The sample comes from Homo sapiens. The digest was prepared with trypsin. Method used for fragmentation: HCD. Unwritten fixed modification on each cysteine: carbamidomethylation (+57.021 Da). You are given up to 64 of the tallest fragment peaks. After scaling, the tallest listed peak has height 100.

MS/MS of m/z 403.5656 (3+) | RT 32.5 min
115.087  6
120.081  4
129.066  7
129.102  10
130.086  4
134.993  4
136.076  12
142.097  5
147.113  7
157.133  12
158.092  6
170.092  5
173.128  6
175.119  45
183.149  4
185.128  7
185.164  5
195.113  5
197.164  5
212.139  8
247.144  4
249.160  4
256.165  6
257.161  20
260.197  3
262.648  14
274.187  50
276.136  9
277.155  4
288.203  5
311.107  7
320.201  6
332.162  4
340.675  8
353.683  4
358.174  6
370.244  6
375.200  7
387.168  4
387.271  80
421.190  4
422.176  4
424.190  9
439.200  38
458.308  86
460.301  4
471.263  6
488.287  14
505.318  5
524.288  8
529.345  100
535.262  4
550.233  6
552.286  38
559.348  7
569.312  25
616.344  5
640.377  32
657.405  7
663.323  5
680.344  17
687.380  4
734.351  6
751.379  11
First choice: KM[Oxidation]YLQAAIVR - 99%
Molecular formula: C54H93N15O14S
Calculated mass: 1207.6747 Da
Mass error: +0.2 ppm
Intensity explained: 79%
Taxon: Homo sapiens
Observed mass: 1207.675 Da
Fragment assignments: y1 (175.119), y2 (274.187), y3 (387.271), y4 (458.308), y5 (529.345), y6 (657.405), b2 (276.136), b3 (439.200), b4 (552.286), b5 (680.344), b5 2+ (340.675), b6 (751.379), y1-NH3 (158.092), y2-NH3 (257.161), y3-NH3 (370.244), y6-NH3 (640.377), b2-CH4SO (212.139), b3-CH4SO (375.200), b3-H2O (421.190), b3-NH3 (422.176), b4-CH4SO (488.287), b4-NH3 (535.262), b5-CH4SO (616.344), b5-NH3 2+ (332.162), b6-CH4SO (687.380), b6-NH3 (734.351), a4 (524.288), int. AI-CO (157.133), int. AI (185.128), int. YL-CO (249.160), int. AAI (256.165), int. YL (277.155), int. M[Oxidation]Y (311.107), int. M[Oxidation]YL (424.190), imm(Y) (136.076)